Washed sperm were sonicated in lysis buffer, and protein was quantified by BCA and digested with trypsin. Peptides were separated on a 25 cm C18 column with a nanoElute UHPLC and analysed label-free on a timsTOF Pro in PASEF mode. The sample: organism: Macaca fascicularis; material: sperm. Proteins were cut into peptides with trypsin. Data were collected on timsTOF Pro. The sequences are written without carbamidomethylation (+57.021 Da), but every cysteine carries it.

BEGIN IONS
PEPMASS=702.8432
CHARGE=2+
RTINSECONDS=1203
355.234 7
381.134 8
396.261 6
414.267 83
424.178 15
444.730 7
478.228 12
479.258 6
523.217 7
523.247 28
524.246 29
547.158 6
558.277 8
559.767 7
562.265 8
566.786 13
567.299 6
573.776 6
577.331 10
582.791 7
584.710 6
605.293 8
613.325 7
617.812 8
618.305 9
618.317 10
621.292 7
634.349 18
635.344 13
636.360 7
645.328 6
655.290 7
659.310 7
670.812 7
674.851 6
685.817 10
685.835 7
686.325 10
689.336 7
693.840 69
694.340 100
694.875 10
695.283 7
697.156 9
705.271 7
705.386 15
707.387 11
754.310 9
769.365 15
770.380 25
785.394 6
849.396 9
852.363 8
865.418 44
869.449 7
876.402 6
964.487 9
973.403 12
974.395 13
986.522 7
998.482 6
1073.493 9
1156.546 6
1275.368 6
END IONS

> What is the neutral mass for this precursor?
Multiplying (m/z − 1.00728) by 2 gives a neutral mass of 1403.672 Da.

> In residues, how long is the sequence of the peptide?
Residue count: 13.

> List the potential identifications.
QPTNVCAGYPLGK, 99%

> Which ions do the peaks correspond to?
414.27 (y4); 577.33 (y5); 634.35 (y6); 705.39 (y7); 865.42 (y8); 964.49 (y9); 396.26 (y4-H2O); 424.18 (b4-NH3); 523.25 (b5-NH3); 754.31 (b7-NH3); 973.40 (b9-H2O); 974.40 (b9-NH3); 693.84 (precursor-H2O^2); 694.34 (precursor-NH3^2)

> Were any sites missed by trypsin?
Missed sites: 0.

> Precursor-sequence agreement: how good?
m/z (calc) = 702.8506; error = -10.6 ppm.

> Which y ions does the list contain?
y4, y5, y6, y7, y8 and y9.

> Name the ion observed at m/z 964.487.
The signal at m/z 964.487 corresponds to y9, namely the last 9 residues (VCAGYPLGK), charge 1+.